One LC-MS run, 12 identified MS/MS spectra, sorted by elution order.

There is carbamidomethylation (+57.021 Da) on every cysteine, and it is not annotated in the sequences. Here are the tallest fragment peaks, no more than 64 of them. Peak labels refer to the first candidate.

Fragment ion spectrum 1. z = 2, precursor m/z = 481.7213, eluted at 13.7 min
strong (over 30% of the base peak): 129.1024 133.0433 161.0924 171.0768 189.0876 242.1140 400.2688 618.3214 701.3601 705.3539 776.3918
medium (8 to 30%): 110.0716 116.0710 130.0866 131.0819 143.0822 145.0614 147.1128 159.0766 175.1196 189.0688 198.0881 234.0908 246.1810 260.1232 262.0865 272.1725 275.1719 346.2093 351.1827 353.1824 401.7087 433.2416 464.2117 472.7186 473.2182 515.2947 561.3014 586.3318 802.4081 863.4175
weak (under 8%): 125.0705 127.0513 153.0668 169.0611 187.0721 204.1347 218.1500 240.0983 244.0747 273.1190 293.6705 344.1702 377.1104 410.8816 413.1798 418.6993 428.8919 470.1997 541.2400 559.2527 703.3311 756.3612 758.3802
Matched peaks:
- 175.1196: y1 +R
- 272.1725: y2 +P
- 400.2688: y3 +K
- 515.2947: y4 +D
- 586.3318: y5 +A
- 293.6705: y5^2
- 701.3601: y6 +D
- 351.1827: y6^2
- 802.4081: y7 +T
- 401.7087: y7^2
- 262.0865: b2 +CT
- 377.1104: b3 +D
- 244.0747: b2-H2O
- 133.0433: a1
- 234.0908: a2
- 472.7186: prec-H2O^2
- 473.2182: prec-H2O^2 M+1
Peptide call: CTDADKPR - secure, 99%

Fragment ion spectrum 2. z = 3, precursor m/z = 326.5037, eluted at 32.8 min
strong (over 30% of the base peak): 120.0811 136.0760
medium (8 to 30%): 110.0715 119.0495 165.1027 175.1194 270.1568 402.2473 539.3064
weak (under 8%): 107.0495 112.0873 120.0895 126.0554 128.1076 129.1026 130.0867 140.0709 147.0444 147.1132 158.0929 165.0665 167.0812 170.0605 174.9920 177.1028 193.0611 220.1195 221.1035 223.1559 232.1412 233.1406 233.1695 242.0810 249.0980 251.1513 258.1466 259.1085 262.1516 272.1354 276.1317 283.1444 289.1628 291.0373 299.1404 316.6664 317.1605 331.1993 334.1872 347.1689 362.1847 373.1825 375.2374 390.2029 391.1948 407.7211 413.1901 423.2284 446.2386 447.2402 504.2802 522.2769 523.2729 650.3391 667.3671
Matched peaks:
- 175.1194: y1 +R
- 289.1628: y2 +N
- 402.2473: y3 +L
- 539.3064: y4 +H
- 270.1568: y4^2
- 667.3671: y5 +Q
- 334.1872: y5^2
- 407.7211: y6^2 +F
- 158.0929: y1-NH3
- 272.1354: y2-NH3
- 522.2769: y4-NH3
- 650.3391: y5-NH3
- 283.1444: a2
- 223.1559: internal-HL-CO
- 251.1513: internal-HL
- 110.0715: immonium H
- 112.0873: immonium R-NH3
- 120.0811: immonium F
- 136.0760: immonium Y
Peptide call: YFQHLNR - secure, 99%

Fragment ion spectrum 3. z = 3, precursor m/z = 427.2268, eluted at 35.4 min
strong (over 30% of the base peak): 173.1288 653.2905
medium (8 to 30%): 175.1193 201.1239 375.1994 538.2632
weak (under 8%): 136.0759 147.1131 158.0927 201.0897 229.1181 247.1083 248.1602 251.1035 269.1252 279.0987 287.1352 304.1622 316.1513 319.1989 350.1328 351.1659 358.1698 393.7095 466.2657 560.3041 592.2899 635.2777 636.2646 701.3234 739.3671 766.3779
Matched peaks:
- 147.1131: y1 +K
- 248.1602: y2 +T
- 319.1989: y3 +A
- 466.2657: y4 +F
- 701.3234: b6
- 351.1659: b6^2
Peptide call: RKEGDDIFATK - probable, 90%

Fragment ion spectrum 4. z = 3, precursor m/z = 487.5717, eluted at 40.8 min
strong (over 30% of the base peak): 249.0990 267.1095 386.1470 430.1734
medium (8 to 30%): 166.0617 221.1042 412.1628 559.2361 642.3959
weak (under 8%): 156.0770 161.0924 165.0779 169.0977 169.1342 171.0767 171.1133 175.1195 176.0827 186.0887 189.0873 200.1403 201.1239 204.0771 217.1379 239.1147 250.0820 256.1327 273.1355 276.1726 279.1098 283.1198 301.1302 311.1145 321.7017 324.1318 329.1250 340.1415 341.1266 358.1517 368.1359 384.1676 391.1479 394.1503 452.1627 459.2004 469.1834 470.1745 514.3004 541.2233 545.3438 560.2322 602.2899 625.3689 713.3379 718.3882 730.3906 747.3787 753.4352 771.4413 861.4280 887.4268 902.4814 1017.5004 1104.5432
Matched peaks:
- 545.3438: y4
- 642.3959: y5 +P
- 321.7017: y5^2
- 771.4413: y6 +E
- 902.4814: y7 +M
- 1017.5004: y8 +D
- 1104.5432: y9 +S
- 169.0977: b2 +PA
- 256.1327: b3 +S
- 559.2361: b6 +TSD
- 625.3689: y5-NH3
- 753.4352: y6-H2O
- 541.2233: b6-H2O
Peptide call: PASTSDMEPLREK - probable, 90%

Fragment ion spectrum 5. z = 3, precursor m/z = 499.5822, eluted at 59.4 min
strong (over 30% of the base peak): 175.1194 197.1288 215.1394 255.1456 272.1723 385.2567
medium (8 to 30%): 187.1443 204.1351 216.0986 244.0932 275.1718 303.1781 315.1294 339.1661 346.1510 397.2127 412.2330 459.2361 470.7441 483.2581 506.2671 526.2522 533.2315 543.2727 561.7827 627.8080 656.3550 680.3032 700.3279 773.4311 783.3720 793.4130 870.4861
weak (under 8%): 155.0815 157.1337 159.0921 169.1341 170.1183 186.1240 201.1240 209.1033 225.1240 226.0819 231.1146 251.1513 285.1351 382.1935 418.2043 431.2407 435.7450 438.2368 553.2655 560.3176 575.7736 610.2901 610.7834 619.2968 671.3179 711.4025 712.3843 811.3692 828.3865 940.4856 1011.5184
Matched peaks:
- 204.1351: y2 +GK
- 275.1718: y3 +A
- 412.2330: y4 +H
- 543.2727: y5 +M
- 656.3550: y6 +L
- 793.4130: y7 +H
- 397.2127: y7^2
- 940.4856: y8 +F
- 470.7441: y8^2
- 1011.5184: y9 +A
- 506.2671: y9^2
- 627.8080: y11^2 +NE
- 186.1240: y2-H2O
- 526.2522: y5-NH3
- 561.7827: y10-H2O^2
- 619.2968: y11-NH3^2
- 225.1240: b2-H2O
- 339.1661: b3-H2O
- 215.1394: a2
- 315.1294: internal-NEA
- 382.1935: internal-HLM
Peptide call: EINEAFHLMHAGK - secure, 99%

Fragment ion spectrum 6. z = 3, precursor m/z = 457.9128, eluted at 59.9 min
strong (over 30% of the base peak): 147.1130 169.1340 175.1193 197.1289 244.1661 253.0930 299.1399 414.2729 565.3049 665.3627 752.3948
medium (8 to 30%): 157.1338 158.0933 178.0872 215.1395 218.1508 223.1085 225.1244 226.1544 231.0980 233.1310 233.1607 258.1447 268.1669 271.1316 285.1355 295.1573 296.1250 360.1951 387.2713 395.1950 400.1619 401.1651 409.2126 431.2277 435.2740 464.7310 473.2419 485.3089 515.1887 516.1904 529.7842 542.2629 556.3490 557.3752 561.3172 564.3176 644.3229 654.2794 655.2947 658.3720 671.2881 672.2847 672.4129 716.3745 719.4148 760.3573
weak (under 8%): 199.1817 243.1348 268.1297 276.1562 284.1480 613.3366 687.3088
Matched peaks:
- 175.1193: y1 +R
- 295.1573: y4^2 +EER
- 409.2126: y6^2 +LD
- 473.2419: y7^2 +Q
- 529.7842: y8^2 +L
- 565.3049: y9^2 +A
- 243.1348: b2 +EL
- 158.0933: y1-NH3
- 687.3088: y5-NH3
- 464.7310: y7-NH3^2
- 613.3366: y10-NH3^2
- 225.1244: b2-H2O
- 215.1395: a2
Peptide call: ELALQLDEERR - secure, 99%

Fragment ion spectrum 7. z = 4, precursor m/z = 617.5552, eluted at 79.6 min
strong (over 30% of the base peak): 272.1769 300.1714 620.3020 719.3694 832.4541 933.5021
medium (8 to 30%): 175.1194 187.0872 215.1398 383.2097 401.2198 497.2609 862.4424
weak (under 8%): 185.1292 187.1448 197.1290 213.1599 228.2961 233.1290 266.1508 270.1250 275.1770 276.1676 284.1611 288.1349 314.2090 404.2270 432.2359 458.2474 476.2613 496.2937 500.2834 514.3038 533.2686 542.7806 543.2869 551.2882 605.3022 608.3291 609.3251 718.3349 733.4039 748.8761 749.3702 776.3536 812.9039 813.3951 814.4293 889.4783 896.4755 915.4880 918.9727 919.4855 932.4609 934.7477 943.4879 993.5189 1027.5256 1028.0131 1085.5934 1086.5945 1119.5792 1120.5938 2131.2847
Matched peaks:
- 175.1194: y1 +R
- 432.2359: y3 +AW
- 814.4293: y7
- 748.8761: y12^2
- 812.9039: y13^2 +Q
- 862.4424: y14^2 +V
- 918.9727: y15^2 +I
- 185.1292: b2 +LA
Peptide call: LANDGCIVQYRPEHGPLDAWR - probable, 90%

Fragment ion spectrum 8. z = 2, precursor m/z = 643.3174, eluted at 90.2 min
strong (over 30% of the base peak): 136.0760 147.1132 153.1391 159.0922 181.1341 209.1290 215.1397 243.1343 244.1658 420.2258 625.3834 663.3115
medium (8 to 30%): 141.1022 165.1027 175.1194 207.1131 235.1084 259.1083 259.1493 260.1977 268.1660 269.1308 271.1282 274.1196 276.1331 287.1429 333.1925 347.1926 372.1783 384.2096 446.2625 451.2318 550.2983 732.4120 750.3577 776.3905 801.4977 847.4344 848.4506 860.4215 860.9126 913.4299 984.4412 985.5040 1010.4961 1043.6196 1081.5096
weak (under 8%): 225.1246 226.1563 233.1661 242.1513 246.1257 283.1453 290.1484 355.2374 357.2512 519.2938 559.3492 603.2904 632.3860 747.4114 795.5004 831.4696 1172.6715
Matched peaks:
- 175.1194: y1 +R
- 290.1484: y2 +D
- 663.3115: y5 +PFE
- 776.3905: y6 +I
- 847.4344: y7 +A
- 1010.4961: y8 +Y
- 276.1331: b2 +FQ
- 259.1083: b2-NH3
- 136.0760: immonium Y
Peptide call: FQYAIPFEDR - secure, 99%
Likely also present: IEELQLIVAEK, 2+, precursor 642.88. Ions: y1 147.1132, b2 243.1343, y3 347.1926, b3 372.1783, y4 446.2625, y5 559.3492

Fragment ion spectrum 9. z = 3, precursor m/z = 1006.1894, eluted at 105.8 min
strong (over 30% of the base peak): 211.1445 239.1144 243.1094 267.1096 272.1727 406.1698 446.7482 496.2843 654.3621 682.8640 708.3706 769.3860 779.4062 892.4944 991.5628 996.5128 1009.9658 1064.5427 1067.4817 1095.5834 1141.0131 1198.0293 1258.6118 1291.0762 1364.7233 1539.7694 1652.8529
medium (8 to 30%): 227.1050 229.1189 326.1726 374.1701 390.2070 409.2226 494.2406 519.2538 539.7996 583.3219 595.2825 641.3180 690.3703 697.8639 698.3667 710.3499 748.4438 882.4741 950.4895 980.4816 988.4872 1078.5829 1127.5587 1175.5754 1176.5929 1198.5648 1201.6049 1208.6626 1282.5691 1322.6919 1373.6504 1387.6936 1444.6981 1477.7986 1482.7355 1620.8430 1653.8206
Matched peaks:
- 583.3219: y5
- 654.3621: y6 +A
- 769.3860: y7 +D
- 882.4741: y8 +I
- 996.5128: y9 +N
- 1095.5834: y10 +V
- 1208.6626: y11 +I
- 1322.6919: y12 +N
- 1482.7355: y13 +C
- 1539.7694: y14 +G
- 1652.8529: y15 +I
- 267.1096: b2 +HE
- 494.2406: b4 +NL
- 595.2825: b5 +T
- 708.3706: b6 +L
- 779.4062: b7 +A
- 390.2070: b7^2
- 892.4944: b8 +L
- 446.7482: b8^2
- 991.5628: b9 +V
- 496.2843: b9^2
- 1078.5829: b10 +S
- 539.7996: b10^2
- 1364.7233: b13 +SQA
- 682.8640: b13^2
- 1477.7986: b14 +I
- 690.3703: b6-H2O
- 239.1144: a2
- 374.1701: internal-SSQA
Peptide call: HENLTLALVSSQAIGCNIVNIDAHDLAK - secure, 99%
Likely also present: DLPIWNFDGSSTNQADGHNSDTYLVPR, 3+, precursor 1007.14. Ions: b2 229.1189, y2 272.1727, b3 326.1726, y9 1064.5427, y10 1201.6049, y12 1373.6504

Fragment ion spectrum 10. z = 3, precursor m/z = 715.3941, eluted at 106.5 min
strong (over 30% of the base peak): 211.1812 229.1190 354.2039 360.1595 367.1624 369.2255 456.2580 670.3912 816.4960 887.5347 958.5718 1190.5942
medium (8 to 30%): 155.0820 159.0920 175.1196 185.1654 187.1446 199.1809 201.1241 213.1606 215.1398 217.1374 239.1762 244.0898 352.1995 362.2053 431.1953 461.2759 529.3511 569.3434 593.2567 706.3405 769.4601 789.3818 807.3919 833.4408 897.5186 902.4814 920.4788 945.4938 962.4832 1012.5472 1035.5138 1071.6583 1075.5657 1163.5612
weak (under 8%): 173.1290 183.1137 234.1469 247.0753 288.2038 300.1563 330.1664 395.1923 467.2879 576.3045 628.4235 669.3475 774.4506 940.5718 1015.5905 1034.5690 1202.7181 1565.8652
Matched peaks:
- 175.1196: y1 +R
- 369.2255: y3 +PP
- 456.2580: y4 +S
- 569.3434: y5 +I
- 670.3912: y6 +T
- 769.4601: y7 +V
- 897.5186: y8 +Q
- 1012.5472: y9 +D
- 1565.8652: y14
- 213.1606: b2 +VL
- 352.1995: y3-NH3
- 185.1654: a2
- 330.1664: internal-TLD
- 367.1624: internal-PGPD
- 593.2567: internal-PGPDPE
- 669.3475: internal-PELTLD
Peptide call: VLPGPDPELTLDQVTISPPR - secure, 99%

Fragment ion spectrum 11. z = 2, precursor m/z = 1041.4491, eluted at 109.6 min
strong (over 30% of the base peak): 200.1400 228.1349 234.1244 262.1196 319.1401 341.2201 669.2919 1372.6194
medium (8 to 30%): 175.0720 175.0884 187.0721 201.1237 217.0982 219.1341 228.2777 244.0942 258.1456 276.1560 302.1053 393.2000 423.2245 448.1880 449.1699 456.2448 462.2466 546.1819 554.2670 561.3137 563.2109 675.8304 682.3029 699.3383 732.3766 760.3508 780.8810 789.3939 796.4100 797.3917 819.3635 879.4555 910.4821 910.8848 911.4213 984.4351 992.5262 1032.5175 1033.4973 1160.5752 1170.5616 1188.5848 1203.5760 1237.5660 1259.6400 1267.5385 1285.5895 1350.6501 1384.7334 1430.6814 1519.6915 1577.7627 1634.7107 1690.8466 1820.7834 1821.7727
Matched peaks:
- 276.1560: y2 +EK
- 423.2245: y3 +F
- 554.2670: y4 +M
- 669.2919: y5 +D
- 797.3917: y6 +K
- 910.4821: y7 +L
- 1170.5616: y9 +EM
- 1285.5895: y10 +D
- 1372.6194: y11 +S
- 1519.6915: y12 +F
- 760.3508: y12^2
- 1634.7107: y13 +D
- 1820.7834: y15 +GE
- 910.8848: y15^2
- 984.4351: y16^2 +F
- 262.1196: b2 +NF
- 319.1401: b3 +G
- 448.1880: b4 +E
- 563.2109: b5 +D
- 258.1456: y2-H2O
- 546.1819: b5-NH3
- 234.1244: a2
- 187.0721: internal-GE
- 449.1699: internal-FGED
- 1821.7727: y15 M+1
Peptide call: NFGEDFSDEMLKDMFEK - secure, 99%

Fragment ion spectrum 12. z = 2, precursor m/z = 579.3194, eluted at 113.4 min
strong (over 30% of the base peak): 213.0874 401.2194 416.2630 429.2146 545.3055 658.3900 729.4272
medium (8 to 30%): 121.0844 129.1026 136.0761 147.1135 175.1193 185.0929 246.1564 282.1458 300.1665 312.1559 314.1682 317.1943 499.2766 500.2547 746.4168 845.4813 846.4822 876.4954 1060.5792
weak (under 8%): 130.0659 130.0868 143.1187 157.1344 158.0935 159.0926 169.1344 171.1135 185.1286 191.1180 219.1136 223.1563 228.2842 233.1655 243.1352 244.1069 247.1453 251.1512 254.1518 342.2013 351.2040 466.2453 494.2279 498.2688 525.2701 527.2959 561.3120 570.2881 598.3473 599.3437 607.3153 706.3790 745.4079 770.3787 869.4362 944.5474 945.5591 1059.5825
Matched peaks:
- 175.1193: y1 +R
- 246.1564: y2 +A
- 317.1943: y3 +A
- 416.2630: y4 +V
- 545.3055: y5 +E
- 658.3900: y6 +L
- 729.4272: y7 +A
- 876.4954: y8 +F
- 282.1458: b3 +[-17.0265]-QGL
- 429.2146: b4 +F
- 500.2547: b5 +A
- 158.0935: y1-NH3
- 300.1665: y3-NH3
- 527.2959: y5-H2O
- 254.1518: a3
- 401.2194: a4
- 143.1187: internal-GL-CO
- 157.1344: internal-AL-CO
- 171.1135: internal-GL
- 185.1286: internal-AL
- 191.1180: internal-FA-CO
- 219.1136: internal-FA
- 243.1352: internal-LE
- 342.2013: internal-LEV
Peptide call: [-17.0265]-QGLFALEVAAR - secure, 99%

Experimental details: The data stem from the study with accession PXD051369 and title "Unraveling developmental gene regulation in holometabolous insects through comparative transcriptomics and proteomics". The specimen is from Bombyx mori. Experimental condition: material: whole animal; time: pupa, day 3 post-pupation; stage: pupa. Proteolysis: trypsin. Mass spectrometer: Orbitrap Exploris 480. Fragmentation method: HCD.